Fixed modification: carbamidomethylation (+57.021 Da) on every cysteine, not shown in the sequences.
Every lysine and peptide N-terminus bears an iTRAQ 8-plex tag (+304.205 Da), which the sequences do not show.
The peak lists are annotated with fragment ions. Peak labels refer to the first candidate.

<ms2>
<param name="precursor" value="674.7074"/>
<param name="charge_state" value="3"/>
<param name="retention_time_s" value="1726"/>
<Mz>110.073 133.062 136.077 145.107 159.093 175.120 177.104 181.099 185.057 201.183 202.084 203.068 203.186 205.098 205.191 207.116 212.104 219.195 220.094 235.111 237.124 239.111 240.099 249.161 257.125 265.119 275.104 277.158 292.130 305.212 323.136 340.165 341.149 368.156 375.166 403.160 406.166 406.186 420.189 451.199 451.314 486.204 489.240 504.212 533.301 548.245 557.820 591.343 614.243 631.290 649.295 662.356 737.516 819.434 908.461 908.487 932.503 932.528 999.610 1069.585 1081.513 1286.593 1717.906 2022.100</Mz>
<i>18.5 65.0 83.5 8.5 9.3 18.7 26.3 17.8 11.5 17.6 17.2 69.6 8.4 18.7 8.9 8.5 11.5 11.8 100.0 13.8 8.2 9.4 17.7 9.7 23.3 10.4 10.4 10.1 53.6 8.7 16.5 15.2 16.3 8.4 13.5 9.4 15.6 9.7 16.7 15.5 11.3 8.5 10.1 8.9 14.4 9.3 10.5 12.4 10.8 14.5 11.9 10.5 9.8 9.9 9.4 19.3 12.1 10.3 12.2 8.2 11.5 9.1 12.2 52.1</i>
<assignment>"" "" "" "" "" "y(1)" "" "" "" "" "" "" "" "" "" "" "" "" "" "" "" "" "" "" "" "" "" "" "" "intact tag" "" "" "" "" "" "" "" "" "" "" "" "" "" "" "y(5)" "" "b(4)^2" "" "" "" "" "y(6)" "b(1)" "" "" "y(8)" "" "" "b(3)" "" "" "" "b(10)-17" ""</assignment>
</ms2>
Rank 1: KFDDFVETGSIR, probability 90%
PTMs: only the fixed ones
Molecular formula: C77[13C]14H144N22[15N]2O27
Monoisotopic mass: 2021.1043 Da
Cleavages seen: 6 of 11
Precursor neutral mass: 2021.100 Da
Residues whose order the peaks leave open: F2-D3, F5-V6, T8-I11

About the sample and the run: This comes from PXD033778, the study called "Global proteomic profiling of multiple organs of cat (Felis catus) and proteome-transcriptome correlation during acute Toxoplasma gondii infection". Derived from Felis catus. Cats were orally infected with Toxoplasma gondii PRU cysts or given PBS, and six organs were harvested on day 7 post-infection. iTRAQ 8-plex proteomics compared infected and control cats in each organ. Sample conditions: time: 7 days post-infection. The digest was prepared with trypsin. Instrument: TripleTOF 5600.